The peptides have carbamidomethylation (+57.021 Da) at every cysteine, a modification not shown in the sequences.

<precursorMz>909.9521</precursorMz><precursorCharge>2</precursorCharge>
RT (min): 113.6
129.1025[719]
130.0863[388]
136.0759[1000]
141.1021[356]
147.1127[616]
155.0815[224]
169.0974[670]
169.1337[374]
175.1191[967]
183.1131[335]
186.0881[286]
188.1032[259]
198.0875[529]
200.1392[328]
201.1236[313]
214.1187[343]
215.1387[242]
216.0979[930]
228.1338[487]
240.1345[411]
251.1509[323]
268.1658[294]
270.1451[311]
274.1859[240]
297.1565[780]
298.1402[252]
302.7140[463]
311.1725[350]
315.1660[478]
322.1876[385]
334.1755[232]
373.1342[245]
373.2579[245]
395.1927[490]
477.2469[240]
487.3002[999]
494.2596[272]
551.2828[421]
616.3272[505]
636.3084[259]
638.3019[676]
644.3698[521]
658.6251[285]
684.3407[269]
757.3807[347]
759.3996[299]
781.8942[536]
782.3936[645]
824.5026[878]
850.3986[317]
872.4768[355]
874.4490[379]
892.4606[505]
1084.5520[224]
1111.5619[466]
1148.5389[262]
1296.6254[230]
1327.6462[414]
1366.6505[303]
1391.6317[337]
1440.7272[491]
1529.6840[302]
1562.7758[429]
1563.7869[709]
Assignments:
mz,ion
175.1191,y1 +R
274.1859,y2 +V
373.2579,y3 +V
644.3698,y6 +AAE
759.3996,y7 +D
872.4768,y8 +L
1148.5389,y10 +EM(ox)
1391.6317,y12 +NE
216.0979,b2 +NT
315.1660,b3 +V
1327.6462,y12-CH4SO
1440.7272,y13-CH4SO
198.0875,b2-H2O
297.1565,b3-H2O
298.1402,b3-NH3
188.1032,a2
373.1342,internal-NEE
Leading candidate: NTVLNEEM(ox)LDAAEVVR
Reliability: almost certain, 99%
Runners-up: none found
Calculated monoisotopic mass: 1817.8829 Da
Bond coverage: 10 of 15
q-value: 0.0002
Species: Caenorhabditis elegans
Order not shown by the fragments: N1-T2, N5-E6, E7-M8, A11-E13

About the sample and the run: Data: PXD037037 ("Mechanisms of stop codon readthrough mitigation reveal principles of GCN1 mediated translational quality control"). Species in the dataset: Caenorhabditis elegans and Homo sapiens. enzyme=trypsin. Spectra were recorded on Q Exactive HF using HCD fragmentation.